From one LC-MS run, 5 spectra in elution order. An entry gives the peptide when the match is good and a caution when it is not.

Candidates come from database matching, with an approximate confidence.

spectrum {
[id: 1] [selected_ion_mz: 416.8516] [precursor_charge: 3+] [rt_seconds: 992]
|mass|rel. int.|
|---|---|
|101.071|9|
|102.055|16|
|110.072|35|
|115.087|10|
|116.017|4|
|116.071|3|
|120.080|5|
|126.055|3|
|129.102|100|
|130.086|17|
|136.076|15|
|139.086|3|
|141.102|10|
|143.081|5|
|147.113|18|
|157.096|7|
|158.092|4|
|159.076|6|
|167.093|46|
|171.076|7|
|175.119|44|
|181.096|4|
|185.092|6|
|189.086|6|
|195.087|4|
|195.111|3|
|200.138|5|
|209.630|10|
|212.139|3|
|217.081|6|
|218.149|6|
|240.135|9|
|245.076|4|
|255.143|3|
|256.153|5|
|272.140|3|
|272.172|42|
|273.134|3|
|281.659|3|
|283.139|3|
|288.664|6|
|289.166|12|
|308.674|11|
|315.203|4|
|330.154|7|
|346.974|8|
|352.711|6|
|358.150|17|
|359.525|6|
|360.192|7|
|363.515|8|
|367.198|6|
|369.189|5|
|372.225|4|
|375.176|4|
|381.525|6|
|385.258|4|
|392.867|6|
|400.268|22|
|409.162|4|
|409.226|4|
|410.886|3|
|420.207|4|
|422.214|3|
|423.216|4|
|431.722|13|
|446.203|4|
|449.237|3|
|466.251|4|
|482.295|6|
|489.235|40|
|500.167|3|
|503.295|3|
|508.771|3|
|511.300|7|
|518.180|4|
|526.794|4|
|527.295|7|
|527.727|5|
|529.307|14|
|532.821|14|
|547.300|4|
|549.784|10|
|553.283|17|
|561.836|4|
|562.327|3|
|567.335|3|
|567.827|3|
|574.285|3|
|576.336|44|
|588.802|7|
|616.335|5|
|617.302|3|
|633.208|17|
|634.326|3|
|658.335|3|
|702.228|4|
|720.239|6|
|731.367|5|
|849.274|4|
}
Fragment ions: 175.119 [y1 +R]; 272.172 [y2 +P]; 400.268 [y3 +K]; 529.307 [y4 +E]; 616.335 [y5 +S]; 308.674 [y5^2+]; 731.367 [y6 +D]; 446.203 [y7^2+ +C[Carbamidomethyl]]; 195.087 [b1 +[Carbamidomethyl]-H]; 358.150 [b2 +Y]; 518.180 [b3 +C[Carbamidomethyl]]; 633.208 [b4 +D]; 720.239 [b5 +S]; 849.274 [b6 +E]; 158.092 [y1-17]; 255.143 [y2-17]; 511.300 [y4-18]; 256.153 [y4-18^2+]; 500.167 [b3-18]; 702.228 [b5-18]; 167.093 [a1]; 330.154 [a2]; 102.055 [imm. E]; 110.072 [imm. H]; 136.076 [imm. Y]
Proposed sequence: [Carbamidomethyl]-HYC[Carbamidomethyl]DSEKPR (60%) / H[Carbamidomethyl]YC[Carbamidomethyl]DSEKPR (30%)
The site of the modification is ambiguous.

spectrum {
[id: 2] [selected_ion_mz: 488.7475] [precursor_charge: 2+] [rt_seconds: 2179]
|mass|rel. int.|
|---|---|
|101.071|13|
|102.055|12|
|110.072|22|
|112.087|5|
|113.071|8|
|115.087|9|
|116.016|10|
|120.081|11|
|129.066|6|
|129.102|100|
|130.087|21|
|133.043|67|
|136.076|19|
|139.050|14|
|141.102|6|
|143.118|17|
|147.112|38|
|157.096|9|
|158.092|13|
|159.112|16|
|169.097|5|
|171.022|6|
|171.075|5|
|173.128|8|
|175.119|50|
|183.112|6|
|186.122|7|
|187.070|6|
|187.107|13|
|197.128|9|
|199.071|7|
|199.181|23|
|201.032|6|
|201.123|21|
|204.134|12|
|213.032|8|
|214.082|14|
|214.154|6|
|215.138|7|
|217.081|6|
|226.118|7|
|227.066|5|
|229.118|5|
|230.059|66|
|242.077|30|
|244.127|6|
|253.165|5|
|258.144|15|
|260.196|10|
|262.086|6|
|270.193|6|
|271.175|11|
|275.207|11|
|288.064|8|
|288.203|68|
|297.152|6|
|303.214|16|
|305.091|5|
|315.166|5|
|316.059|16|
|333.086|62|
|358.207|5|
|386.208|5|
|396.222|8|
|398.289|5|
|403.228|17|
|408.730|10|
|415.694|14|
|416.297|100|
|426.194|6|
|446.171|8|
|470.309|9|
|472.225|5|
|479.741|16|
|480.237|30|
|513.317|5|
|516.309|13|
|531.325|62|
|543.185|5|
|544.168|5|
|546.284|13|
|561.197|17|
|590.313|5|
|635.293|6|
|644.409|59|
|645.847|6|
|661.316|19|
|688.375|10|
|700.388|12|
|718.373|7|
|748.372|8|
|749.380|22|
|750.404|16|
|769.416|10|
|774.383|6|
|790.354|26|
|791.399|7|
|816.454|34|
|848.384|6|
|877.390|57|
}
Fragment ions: 147.112 [y1 +K]; 303.214 [y2 +R]; 416.297 [y3 +I]; 531.325 [y4 +D]; 644.409 [y5 +I]; 816.454 [y6 +D[Carbamidomethyl]]; 408.730 [y6^2+]; 333.086 [b2 +C[Carbamidomethyl]D[Carbamidomethyl]]; 446.171 [b3 +I]; 561.197 [b4 +D]; 415.694 [b6^2+ +IR]; 129.102 [y1-18]; 130.087 [y1-17]; 398.289 [y3-18]; 513.317 [y4-18]; 543.185 [b4-18]; 133.043 [a1]; 305.091 [a2]; 479.741 [p-18^2+]; 480.237 [p-17^2+]; 112.087 [imm. R-17]
Proposed sequence: C[Carbamidomethyl]D[Carbamidomethyl]IDIRK (90%)

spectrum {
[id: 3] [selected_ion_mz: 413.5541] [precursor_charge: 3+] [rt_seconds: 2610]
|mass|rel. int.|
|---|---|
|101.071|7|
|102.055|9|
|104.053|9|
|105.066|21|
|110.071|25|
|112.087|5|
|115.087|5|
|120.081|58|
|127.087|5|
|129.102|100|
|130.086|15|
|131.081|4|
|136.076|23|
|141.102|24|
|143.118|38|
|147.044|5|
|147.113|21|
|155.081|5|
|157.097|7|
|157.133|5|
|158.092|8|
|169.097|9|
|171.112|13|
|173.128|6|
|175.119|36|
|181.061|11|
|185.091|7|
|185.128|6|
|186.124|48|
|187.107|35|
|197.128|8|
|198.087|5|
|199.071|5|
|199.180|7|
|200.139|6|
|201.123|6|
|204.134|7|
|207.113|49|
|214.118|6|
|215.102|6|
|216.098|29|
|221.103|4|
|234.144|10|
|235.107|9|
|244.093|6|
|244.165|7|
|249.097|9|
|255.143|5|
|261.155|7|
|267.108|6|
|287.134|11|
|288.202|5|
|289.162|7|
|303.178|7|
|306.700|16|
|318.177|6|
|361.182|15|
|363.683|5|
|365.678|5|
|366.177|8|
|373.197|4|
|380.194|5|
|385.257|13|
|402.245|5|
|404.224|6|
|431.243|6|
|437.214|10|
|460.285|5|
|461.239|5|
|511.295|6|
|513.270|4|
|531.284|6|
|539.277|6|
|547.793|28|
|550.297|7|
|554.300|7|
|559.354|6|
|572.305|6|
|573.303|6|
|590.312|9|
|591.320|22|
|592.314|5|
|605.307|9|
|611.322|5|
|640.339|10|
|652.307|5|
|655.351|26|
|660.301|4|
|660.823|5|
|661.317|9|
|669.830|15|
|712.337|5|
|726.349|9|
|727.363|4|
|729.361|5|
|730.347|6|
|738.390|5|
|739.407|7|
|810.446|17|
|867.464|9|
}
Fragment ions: none
Proposed sequence: unassigned

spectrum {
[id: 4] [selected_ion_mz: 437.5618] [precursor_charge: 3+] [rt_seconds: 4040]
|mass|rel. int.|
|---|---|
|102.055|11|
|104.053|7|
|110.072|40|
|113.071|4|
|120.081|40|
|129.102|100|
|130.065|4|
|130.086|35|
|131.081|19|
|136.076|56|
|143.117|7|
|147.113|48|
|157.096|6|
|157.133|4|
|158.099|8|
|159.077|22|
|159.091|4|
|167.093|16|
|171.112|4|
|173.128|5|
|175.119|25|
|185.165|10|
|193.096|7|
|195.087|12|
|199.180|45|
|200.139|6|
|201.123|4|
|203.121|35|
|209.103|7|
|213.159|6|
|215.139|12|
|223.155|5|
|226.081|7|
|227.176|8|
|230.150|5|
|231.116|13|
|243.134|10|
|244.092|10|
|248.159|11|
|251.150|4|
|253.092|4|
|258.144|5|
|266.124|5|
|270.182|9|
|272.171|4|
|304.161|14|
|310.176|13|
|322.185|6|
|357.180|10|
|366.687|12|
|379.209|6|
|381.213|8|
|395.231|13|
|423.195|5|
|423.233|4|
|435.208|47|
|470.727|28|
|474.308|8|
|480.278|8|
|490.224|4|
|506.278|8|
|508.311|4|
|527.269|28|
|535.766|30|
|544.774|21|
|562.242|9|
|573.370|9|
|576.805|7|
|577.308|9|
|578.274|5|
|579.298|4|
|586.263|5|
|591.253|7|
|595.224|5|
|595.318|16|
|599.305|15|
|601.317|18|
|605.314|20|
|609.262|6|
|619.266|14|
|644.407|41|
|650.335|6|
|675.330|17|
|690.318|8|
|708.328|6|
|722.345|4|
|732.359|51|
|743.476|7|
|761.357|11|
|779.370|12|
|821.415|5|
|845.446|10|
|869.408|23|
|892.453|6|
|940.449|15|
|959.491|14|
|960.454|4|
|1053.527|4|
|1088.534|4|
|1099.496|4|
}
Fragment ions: 175.119 [y1 +R]; 304.161 [y2 +E]; 490.224 [y3 +E[Carbamidomethyl]]; 619.266 [y4 +E]; 732.359 [y5 +L]; 869.408 [y6 +H]; 435.208 [y6^2+]; 940.449 [y7 +A]; 470.727 [y7^2+]; 1053.527 [y8 +L]; 527.269 [y8^2+]; 576.805 [y9^2+ +V]; 605.314 [y10^2+ +G]; 159.077 [b2 +TG]; 258.144 [b3 +V]; 131.081 [a2]; 230.150 [a3]; 270.182 [int(GVL)]; 322.185 [int(LAH)]; 102.055 [imm. E]; 110.072 [imm. H]; 577.308 [y9^2+ 13C]
Proposed sequence: TGVLAHLEE[Carbamidomethyl]ER (70%)

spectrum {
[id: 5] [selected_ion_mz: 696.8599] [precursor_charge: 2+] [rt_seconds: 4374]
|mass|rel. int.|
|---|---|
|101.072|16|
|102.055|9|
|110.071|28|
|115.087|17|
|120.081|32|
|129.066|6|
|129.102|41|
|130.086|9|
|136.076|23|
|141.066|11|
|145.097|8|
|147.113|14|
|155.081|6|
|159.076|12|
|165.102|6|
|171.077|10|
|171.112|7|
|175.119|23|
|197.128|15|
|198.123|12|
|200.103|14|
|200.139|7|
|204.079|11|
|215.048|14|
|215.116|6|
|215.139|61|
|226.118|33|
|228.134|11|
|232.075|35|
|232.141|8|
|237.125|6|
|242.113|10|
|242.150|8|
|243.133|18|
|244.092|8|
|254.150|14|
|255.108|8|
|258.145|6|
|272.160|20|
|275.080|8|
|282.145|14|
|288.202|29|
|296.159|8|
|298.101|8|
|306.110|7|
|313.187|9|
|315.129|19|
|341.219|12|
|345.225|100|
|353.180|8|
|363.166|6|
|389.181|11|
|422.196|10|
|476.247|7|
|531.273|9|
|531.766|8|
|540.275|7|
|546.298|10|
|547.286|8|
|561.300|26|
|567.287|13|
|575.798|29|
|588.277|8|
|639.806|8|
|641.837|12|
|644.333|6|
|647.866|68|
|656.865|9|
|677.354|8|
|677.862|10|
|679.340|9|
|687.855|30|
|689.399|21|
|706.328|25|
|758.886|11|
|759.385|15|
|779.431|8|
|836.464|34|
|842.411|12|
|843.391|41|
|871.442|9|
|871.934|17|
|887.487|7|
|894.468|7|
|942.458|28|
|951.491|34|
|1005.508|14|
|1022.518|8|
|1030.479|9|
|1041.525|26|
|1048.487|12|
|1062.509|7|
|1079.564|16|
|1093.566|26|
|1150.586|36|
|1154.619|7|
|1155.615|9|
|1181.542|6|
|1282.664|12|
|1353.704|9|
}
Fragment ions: none
Proposed sequence: none found

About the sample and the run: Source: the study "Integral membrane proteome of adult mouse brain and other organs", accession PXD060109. Sample organism: Mus musculus. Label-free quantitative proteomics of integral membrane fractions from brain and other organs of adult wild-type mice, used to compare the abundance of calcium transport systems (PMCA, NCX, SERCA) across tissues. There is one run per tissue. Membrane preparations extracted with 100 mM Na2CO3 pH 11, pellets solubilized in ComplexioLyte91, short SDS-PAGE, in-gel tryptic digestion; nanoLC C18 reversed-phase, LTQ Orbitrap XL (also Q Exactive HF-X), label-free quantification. Peptides were generated by digestion with trypsin.